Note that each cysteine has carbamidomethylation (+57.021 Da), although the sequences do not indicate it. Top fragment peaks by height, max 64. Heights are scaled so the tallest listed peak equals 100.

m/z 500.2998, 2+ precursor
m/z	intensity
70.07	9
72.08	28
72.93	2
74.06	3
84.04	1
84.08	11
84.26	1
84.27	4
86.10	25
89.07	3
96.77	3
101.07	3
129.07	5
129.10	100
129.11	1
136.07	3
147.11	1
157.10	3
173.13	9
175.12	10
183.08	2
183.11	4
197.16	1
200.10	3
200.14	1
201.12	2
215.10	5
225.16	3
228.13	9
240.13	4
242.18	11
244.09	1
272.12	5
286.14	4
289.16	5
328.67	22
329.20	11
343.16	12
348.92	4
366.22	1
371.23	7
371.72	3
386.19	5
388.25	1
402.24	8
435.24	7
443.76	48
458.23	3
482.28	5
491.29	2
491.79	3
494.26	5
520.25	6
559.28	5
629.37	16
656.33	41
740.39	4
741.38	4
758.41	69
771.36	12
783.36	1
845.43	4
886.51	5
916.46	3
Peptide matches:
* IKEQVLNR, 0.99
Mods: none; Molecular formula: C43H78N14O13; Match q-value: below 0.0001; Residues whose order the peaks leave open: Q4-V5
Peak labels:
- 175.12: y(1)
- 289.16: y(2)
- 402.24: y(3)
- 629.37: y(5)
- 758.41: y(6)
- 886.51: y(7)
- 443.76: y(7)++
- 242.18: b(2)
- 371.23: b(3)
- 740.39: y(6)-H2O
- 741.38: y(6)-NH3
- 435.24: y(7)-NH3++
- 225.16: b(2)-NH3
- 491.29: prec-H2O++
- 491.79: prec-NH3++
- 72.08: V immonium
- 84.04: E-H2O immonium
- 84.08: K-NH3 immonium
- 86.10: L/I immonium
- 101.07: Q immonium
Probable co-eluting peptide: AGVDPTEPGR, 2+, precursor 499.75. Ions: b(2) 129.07, b(3) 228.13, b(4) 343.16, y(5) 559.28, y(6) 656.33, y(7) 771.36

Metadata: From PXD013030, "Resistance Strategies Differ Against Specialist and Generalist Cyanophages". The sample: organism: Synechococcus; treatment: cyanophage infection. Peptides were produced with trypsin as the protease. The mass spectrometer used was Q Exactive, with HCD as the fragmentation method.